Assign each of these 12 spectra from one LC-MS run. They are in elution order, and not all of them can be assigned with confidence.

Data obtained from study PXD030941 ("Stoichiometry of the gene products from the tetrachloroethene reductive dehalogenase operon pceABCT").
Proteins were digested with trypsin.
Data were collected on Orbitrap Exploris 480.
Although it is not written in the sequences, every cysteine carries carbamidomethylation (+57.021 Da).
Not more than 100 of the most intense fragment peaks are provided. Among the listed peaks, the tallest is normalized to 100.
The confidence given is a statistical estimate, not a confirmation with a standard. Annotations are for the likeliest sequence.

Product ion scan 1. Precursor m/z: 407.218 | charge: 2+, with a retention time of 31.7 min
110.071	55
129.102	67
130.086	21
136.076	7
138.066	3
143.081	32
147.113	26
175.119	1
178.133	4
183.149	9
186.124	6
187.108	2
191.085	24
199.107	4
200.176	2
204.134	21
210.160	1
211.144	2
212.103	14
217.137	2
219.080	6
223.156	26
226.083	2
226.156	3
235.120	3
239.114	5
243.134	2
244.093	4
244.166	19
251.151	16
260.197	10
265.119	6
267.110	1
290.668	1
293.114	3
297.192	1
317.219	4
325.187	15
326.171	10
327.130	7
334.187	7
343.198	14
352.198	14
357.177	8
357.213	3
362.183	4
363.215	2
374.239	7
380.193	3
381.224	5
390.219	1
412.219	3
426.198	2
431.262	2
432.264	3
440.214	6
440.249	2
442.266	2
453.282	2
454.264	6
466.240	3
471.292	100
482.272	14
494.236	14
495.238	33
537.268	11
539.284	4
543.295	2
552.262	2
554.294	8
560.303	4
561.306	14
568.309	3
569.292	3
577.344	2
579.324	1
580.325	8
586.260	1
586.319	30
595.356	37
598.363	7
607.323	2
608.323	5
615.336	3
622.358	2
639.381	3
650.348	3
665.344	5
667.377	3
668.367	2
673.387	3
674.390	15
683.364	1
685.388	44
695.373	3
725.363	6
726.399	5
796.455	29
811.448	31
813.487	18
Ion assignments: 110.07 imm(H), 129.10 y1-H2O, 130.09 y1-NH3, 147.11 y1, 191.09 a2, 219.08 b2, 226.16 y2-H2O, 244.17 y2, 334.19 internal-ITH-H2O, 352.20 internal-ITH, 363.22 y3-H2O, 381.22 y3, 482.27 y4, 552.26 b5-H2O, 577.34 y5-H2O, 595.36 y5, 726.40 y6
Best candidate: SMITHPK, 0.99
Probably mixed in: HIENIGK [z=2] - 204.13 y2, 251.15 b2, 317.22 y3, 380.19 b3, 431.26 y4, 494.24 b4, 560.30 y5, 607.32 b5, 673.39 y6

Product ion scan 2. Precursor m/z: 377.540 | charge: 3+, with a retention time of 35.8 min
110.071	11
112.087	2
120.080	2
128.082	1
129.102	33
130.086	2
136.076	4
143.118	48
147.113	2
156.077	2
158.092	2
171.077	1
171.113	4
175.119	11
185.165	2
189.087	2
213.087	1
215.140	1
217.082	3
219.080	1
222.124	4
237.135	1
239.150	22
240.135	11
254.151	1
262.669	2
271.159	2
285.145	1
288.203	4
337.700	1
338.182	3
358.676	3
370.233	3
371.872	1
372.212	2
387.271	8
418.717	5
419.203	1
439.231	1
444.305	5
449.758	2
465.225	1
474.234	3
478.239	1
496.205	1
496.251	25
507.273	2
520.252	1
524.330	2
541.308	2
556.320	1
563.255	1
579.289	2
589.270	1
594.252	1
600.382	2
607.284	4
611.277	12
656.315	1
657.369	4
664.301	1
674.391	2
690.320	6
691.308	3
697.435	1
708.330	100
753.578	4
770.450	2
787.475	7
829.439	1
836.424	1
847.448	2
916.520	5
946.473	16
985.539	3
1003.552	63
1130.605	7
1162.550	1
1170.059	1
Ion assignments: 110.07 imm(H), 112.09 imm(R-NH3), 120.08 imm(F), 158.09 y1-NH3, 175.12 y1, 262.67 y4^2+, 288.20 y2, 387.27 y3, 419.20 b3, 520.25 b4, 524.33 y4, 579.29 a5, 589.27 b5-H2O, 607.28 b5, 1130.61 p
Best candidate: FRDTSHVLR, 0.45; FRDTSHVIR, 0.45

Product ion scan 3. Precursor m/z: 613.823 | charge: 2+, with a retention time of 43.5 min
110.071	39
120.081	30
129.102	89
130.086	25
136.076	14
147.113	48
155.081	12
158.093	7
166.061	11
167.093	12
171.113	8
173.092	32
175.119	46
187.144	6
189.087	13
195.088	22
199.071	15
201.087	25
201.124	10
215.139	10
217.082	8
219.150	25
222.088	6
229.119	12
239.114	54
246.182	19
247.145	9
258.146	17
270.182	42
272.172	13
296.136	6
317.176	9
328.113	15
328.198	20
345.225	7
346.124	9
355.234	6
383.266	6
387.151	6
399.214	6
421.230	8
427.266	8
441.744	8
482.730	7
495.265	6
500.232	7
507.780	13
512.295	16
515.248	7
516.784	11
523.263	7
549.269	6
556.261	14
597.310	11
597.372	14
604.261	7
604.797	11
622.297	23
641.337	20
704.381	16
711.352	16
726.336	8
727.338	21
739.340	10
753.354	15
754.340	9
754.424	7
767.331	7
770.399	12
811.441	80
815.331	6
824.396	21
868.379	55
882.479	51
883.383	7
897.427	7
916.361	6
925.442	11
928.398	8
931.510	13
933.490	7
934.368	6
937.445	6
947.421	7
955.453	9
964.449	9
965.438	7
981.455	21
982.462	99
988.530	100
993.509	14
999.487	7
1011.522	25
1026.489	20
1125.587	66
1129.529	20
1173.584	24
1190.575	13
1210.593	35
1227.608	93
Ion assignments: 110.07 imm(H), 129.10 y1-H2O, 130.09 y1-NH3, 147.11 y1, 239.11 b2, 246.18 y2, 296.14 b3, 328.11 internal-SEE-H2O, 346.12 internal-SEE, 495.27 a5, 523.26 b5, 704.38 y6, 739.34 b7, 868.38 b8, 931.51 y8, 981.46 b9, 988.53 y9, 1125.59 y10
Best candidate: THGNLSEEIVK, 0.99

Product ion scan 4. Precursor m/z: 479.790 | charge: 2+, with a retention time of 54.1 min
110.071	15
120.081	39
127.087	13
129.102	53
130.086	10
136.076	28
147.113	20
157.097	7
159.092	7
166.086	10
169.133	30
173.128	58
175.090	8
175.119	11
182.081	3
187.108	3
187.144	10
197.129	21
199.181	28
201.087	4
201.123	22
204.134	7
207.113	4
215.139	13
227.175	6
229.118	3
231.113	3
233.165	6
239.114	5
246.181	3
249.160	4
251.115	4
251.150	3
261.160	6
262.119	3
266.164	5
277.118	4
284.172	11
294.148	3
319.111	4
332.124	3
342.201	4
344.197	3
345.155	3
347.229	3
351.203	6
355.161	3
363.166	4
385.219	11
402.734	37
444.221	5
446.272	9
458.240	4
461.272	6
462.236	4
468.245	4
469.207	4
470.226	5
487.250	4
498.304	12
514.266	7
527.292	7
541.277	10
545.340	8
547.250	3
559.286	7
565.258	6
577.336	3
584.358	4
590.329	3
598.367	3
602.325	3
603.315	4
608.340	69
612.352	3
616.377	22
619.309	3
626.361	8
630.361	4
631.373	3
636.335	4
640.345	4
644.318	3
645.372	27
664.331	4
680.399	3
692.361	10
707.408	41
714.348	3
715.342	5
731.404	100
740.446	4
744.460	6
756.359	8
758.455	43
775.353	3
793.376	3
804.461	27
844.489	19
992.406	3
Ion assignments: 110.07 imm(H), 120.08 imm(F), 129.10 y1-H2O, 130.09 y1-NH3, 147.11 y1, 173.13 a2, 201.12 b2, 266.16 y2-H2O, 284.17 y2, 385.22 y3, 461.27 b4, 498.30 y4, 645.37 y5, 740.45 y6-H2O, 758.46 y6
Best candidate: SILFITHK, 0.99

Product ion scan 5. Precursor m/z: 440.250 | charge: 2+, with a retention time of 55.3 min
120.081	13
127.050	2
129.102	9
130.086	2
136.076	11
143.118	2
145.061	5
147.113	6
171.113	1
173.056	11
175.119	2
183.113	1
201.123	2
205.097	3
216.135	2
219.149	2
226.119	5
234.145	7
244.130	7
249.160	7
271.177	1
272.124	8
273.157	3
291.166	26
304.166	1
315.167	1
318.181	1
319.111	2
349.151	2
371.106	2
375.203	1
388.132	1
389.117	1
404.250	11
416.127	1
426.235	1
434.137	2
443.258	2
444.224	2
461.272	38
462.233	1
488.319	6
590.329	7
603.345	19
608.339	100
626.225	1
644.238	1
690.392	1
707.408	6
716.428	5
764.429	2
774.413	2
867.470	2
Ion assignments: 136.08 imm(Y), 175.12 y1, 249.16 a2, 271.18 y2-NH3, 488.32 y4, 603.35 y5, 716.43 y6
Best candidate: YIDSILR, 0.90

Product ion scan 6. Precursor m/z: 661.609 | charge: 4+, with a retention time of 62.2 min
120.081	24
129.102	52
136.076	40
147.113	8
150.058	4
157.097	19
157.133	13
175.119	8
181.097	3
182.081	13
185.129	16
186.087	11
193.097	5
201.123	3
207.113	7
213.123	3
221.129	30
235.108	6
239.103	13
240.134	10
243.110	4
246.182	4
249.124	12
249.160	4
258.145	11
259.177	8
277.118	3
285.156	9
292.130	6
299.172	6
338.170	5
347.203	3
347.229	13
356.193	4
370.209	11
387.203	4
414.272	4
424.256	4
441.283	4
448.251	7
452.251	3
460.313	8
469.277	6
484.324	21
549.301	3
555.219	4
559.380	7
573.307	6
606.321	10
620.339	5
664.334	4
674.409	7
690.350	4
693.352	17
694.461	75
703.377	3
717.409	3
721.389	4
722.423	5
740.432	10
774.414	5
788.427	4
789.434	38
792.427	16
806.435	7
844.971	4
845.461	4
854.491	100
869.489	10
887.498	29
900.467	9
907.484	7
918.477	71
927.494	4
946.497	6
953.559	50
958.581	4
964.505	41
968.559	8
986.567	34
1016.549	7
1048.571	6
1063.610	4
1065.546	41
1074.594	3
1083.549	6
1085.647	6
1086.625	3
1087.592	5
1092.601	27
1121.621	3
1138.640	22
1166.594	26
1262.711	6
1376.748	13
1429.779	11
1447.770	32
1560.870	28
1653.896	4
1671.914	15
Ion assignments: 136.08 imm(Y), 175.12 y1, 240.13 internal-LSG-H2O, 243.11 internal-ANG, 258.15 internal-LSG, 259.18 a3, 285.16 internal-NGL, 299.17 internal-IAN, 338.17 y7-H2O^2+, 347.20 y3, 356.19 internal-IANG, 448.25 y4, 549.30 y5, 606.32 y6, 620.34 b6, 693.35 y7, 703.38 b7-H2O, 721.39 b7, 774.41 b8-H2O, 788.43 y8-H2O, 792.43 b8, 806.44 y8, 844.97 y17^2+, 907.48 y9, 946.50 y10-H2O, 964.51 y10, 1065.55 b10-H2O, 1074.59 y11-H2O, 1083.55 b10, 1092.60 y11, 1262.71 y13, 1376.75 y14, 1429.78 y15-H2O, 1560.87 y16, 1671.91 y17-NH3
Best candidate: ASKYGLTAYQIANGLKGTLSGTTATR, 0.99

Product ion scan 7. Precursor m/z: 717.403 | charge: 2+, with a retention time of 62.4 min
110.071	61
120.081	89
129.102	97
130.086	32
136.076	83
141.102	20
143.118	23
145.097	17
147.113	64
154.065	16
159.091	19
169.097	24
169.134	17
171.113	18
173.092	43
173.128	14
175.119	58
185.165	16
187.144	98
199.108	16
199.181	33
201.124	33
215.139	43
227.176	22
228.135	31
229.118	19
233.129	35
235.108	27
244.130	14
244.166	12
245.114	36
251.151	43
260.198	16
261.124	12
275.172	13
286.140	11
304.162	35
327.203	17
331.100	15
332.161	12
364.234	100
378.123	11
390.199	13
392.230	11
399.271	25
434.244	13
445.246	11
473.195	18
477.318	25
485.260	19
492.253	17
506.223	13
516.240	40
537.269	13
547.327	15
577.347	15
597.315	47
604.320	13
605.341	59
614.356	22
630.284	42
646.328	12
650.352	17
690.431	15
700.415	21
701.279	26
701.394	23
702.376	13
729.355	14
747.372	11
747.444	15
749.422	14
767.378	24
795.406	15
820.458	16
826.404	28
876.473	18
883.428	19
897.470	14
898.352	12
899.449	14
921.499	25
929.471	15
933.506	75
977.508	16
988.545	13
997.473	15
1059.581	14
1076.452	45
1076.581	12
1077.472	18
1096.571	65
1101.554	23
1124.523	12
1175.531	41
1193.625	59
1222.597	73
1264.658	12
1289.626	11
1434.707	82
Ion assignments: 110.07 imm(H), 129.10 y1-H2O, 130.09 y1-NH3, 147.11 y1, 199.18 a2, 227.18 b2, 364.23 b3, 477.32 b4, 604.32 y11^2+, 614.36 y6, 820.46 b7, 988.55 b9
Best candidate: IIHIDIDPAEIGK, 0.95

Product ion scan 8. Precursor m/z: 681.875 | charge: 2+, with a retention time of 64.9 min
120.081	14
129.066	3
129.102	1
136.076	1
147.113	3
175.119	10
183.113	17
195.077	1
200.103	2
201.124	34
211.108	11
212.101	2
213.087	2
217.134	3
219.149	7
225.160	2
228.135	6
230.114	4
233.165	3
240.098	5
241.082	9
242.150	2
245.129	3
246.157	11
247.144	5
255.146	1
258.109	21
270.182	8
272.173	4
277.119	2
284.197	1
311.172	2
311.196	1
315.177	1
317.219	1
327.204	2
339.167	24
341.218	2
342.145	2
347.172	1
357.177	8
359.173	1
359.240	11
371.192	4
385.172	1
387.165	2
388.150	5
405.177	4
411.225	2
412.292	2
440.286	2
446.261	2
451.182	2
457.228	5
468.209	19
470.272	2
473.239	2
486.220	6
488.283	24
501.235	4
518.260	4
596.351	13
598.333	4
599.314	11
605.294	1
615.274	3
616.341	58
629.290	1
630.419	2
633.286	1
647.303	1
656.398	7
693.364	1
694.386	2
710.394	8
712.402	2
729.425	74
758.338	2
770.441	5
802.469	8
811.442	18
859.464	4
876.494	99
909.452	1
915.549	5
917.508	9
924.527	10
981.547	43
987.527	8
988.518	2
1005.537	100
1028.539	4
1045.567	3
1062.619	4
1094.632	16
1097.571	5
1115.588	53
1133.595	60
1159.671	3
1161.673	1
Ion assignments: 120.08 imm(F), 129.10 y1-H2O, 147.11 y1, 219.15 a2, 247.14 b2, 317.22 y3, 446.26 y4, 656.40 y6, 770.44 y7, 917.51 y8, 1045.57 y9
Best candidate: VFAQFNPIEAVK, 0.90
Probably mixed in: EVQEFLQEIAR [z=2] - 175.12 y1, 246.16 y2, 357.18 b3, 359.24 y3, 486.22 b4, 488.28 y4, 616.34 y5, 633.29 b5, 729.43 y6, 876.49 y7, 1005.54 y8, 1133.60 y9

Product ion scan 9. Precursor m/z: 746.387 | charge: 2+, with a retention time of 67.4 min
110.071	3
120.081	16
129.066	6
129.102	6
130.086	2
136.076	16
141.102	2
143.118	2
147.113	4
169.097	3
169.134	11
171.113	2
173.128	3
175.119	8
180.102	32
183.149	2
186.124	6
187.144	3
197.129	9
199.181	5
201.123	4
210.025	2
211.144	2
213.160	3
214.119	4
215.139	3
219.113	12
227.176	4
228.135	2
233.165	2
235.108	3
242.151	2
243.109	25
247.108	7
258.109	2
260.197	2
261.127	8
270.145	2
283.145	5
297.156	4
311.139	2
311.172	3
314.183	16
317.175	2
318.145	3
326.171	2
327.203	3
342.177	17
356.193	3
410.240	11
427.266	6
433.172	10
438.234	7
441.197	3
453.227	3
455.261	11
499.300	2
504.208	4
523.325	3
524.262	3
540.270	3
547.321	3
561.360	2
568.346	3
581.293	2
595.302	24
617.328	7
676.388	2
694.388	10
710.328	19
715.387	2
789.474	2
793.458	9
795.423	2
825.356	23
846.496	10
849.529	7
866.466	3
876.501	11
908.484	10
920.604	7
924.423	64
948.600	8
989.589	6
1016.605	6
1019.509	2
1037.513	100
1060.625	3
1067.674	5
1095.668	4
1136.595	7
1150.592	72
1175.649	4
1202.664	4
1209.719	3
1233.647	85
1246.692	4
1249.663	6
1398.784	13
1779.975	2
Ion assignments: 120.08 imm(F), 129.07 b2, 175.12 y1, 186.12 internal-NV-CO, 199.18 internal-LI-CO, 213.16 internal-VL, 214.12 internal-NV, 219.11 internal-AF, 227.18 internal-LI, 243.11 b3, 258.11 internal-DAA, 314.18 a4, 327.20 internal-NVL, 342.18 b4, 427.27 a5, 438.23 b5-NH3, 453.23 y3, 455.26 b5, 524.26 y4, 568.35 b6, 595.30 y5, 710.33 y6, 825.36 y7, 924.42 y8, 1037.51 y9, 1150.59 y10, 1249.66 y11
Best candidate: GANVLIVDDAAFMR, 0.99

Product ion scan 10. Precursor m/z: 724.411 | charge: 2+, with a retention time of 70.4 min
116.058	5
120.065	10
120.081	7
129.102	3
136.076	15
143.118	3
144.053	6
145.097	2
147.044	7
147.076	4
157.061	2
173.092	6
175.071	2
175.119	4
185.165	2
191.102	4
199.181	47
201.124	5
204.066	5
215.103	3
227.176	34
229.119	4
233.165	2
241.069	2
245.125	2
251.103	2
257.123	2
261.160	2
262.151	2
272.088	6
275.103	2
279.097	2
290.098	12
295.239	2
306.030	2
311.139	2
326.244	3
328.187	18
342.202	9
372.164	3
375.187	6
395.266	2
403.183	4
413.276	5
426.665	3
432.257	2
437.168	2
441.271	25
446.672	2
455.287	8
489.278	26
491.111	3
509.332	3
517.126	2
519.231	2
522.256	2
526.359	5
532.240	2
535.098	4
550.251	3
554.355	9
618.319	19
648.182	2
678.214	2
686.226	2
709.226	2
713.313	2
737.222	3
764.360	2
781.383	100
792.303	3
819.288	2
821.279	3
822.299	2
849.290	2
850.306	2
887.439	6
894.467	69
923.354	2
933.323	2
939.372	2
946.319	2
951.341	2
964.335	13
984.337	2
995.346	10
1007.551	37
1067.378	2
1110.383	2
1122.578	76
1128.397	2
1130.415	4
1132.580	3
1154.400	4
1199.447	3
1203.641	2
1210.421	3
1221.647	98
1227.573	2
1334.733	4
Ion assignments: 136.08 imm(Y), 175.12 y1, 199.18 a2, 201.12 internal-IS, 215.10 internal-VD, 227.18 b2, 229.12 internal-DL, 245.13 y2-NH3, 262.15 y2, 326.24 b3, 328.19 internal-IVD, 342.20 internal-DLI, 413.28 a4, 432.26 y4, 441.27 b4, 489.28 y5, 526.36 a5, 554.36 b5, 618.32 y6, 764.36 y7-NH3, 781.38 y7, 894.47 y8, 1007.55 y9, 1122.58 y10, 1203.64 y11-H2O, 1221.65 y11, 1334.73 y12
Best candidate: LIVDLIYEGGISR, 0.99

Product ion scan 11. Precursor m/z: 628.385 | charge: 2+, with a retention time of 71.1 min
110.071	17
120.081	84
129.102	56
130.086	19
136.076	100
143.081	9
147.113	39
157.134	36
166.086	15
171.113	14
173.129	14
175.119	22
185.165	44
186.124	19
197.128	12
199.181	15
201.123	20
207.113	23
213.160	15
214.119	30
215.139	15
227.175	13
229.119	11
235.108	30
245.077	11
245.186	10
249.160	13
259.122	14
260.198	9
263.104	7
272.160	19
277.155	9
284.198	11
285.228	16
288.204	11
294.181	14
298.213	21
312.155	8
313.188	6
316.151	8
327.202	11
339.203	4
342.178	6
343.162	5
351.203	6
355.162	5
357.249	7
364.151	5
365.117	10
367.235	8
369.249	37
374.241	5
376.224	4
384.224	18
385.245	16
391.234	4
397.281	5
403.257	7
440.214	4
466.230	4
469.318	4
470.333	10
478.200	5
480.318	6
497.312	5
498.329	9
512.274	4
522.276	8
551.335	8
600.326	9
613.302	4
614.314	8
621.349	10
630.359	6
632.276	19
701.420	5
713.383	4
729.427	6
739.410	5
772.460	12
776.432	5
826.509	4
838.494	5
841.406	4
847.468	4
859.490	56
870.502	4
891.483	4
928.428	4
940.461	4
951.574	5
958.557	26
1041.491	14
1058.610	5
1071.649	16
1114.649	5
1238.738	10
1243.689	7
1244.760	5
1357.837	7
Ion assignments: 129.10 y1-H2O, 130.09 y1-NH3, 147.11 y1, 157.13 a2, 298.21 b3, 397.28 b4, 701.42 y6, 772.46 y7, 859.49 y8, 958.56 y9, 1071.65 y10
Best candidate: AILVSALDNLVK, 0.99

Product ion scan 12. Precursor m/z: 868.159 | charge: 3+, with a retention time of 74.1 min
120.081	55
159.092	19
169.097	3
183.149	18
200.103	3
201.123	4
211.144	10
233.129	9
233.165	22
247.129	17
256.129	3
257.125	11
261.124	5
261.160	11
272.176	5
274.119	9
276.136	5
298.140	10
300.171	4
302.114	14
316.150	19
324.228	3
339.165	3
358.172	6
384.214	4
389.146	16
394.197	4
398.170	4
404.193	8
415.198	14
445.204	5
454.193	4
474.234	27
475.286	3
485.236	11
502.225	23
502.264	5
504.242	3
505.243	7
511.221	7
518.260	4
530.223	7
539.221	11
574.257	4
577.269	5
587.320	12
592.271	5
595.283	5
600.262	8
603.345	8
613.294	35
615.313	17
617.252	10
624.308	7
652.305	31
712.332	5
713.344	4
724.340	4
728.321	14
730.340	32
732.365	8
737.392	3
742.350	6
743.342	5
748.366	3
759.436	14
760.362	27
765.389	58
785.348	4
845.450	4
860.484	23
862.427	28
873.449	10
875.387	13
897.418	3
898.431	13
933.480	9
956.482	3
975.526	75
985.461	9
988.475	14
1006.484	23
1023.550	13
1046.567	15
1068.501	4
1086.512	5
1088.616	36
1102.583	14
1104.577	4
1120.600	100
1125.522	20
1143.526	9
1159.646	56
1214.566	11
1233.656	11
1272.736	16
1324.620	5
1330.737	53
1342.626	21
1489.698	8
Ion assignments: 324.23 internal-IIP, 475.29 y4, 518.26 internal-PYTGV, 539.22 b5, 603.35 y5, 624.31 a6, 652.31 b6, 737.39 a7, 748.37 b7-NH3, 759.44 y7, 765.39 b7, 860.48 y8, 975.53 b9, 1023.55 y9, 1088.62 b10, 1102.58 y10-H2O, 1120.60 y10, 1159.65 b11, 1272.74 b12, 1330.74 y12
Best candidate: AESNHIIPILALPLPYTGVQNTIK, 0.99